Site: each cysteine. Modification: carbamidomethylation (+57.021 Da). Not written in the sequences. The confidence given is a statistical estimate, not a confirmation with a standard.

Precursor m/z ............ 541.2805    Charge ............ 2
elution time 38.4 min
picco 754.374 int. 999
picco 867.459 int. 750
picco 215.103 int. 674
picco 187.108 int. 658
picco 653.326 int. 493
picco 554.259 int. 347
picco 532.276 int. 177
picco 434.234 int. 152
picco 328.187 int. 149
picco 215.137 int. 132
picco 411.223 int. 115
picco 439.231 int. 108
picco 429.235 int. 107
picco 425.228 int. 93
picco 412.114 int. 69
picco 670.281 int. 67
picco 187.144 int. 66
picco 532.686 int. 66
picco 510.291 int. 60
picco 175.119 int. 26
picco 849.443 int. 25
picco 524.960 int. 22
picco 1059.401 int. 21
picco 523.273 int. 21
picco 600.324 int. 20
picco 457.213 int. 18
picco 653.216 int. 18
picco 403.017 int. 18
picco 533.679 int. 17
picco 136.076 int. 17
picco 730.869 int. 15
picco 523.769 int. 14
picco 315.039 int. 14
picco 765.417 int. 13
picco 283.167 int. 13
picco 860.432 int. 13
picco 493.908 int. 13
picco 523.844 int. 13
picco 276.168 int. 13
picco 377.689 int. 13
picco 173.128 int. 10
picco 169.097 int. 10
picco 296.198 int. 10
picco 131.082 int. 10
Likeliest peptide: DVLTVDYTR [99%]
Modifications: none; Theoretical neutral mass: 1080.5451 Da; Precursor mass error: +1.2 ppm; From protein: Protein flightless-1 homolog (FLII, Q13045); Location: 840-848; Organism: Homo sapiens; Order taken from the database: D1-V2
Peak labels: y1 (175.119), y2 (276.168), y3 (439.231), y4 (554.259), y5 (653.326), y6 (754.374), y6^2 (377.689), y7 (867.459), y7^2 (434.234), b2 (215.103), b3 (328.187), b4 (429.235), y7-H2O (849.443), y7-H2O^2 (425.228), b4-H2O (411.223), b5-H2O (510.291), a2 (187.108), prec-H2O^2 (532.276), LT-CO internal (187.144), LT internal (215.137), Imm-Y (136.076)

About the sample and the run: The sample was obtained from Homo sapiens. Precursor fragmentation: HCD.